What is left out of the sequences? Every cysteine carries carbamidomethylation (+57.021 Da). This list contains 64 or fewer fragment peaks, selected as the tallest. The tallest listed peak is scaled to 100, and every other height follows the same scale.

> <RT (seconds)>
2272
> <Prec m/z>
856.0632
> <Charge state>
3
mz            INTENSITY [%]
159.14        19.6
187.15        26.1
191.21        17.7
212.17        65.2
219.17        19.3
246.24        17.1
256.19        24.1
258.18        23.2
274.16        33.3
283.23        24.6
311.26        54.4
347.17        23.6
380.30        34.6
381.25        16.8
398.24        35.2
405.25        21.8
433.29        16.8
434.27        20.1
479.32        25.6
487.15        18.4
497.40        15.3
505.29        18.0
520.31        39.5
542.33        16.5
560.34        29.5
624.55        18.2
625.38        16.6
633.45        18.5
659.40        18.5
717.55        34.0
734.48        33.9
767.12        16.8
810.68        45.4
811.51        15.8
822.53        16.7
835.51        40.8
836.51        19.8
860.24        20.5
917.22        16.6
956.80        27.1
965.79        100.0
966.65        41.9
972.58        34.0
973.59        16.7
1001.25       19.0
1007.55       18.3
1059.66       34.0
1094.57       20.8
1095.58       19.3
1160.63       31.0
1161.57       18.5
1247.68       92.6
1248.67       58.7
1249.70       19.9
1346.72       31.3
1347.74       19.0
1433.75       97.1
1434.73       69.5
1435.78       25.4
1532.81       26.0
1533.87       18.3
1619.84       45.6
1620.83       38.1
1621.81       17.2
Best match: MSGECAPNVSVSVSTSHTTISGGGSR selected as M+1, 0.60 / MSGECAPN(+0.98)VSVSVSTSHTTISGGGSR, 0.25
Protein match: Keratin, type II cytoskeletal 1 (KRT1, P04264)
Organism: Homo sapiens
Peak annotations (top candidate):
y5: 433.29
y6: 520.31
y7: 633.45
y8: 734.48
y9: 835.51
y10: 972.58
y11: 1059.66
y12: 1160.63
y13: 1247.68
y13^2: 624.55
y14: 1346.72
y15: 1433.75
y15^2: 717.55
y16: 1532.81
y16^2: 767.12
y17: 1619.84
y17^2: 810.68
y18^2: 860.24
y19^2: 917.22
y20^2: 965.79
y21^2: 1001.25
b2: 219.17
b4: 405.25
b5^2: 283.23
b3-H2O: 258.18
a2: 191.21
y9+i: 836.51
y10+i: 973.59
y12+i: 1161.57
y13+i: 1248.67
y14+i: 1347.74
y15+i: 1434.73
y16+i: 1533.87
y17+i: 1620.83

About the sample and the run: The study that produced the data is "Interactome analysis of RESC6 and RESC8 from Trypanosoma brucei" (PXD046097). Source species: Trypanosoma brucei. Experimental condition: strain: procyclic form 29-13; material: mitochondrial extract; extract: streptavidin pulldown of biotinylated proteins; genotype: RESC8-TurboID, RESC14 RNAi. Digestion of the proteins employed trypsin. The instrument was Orbitrap Fusion Lumos, and the fragmentation method was HCD. Fragment tolerance: 0.5 m/z.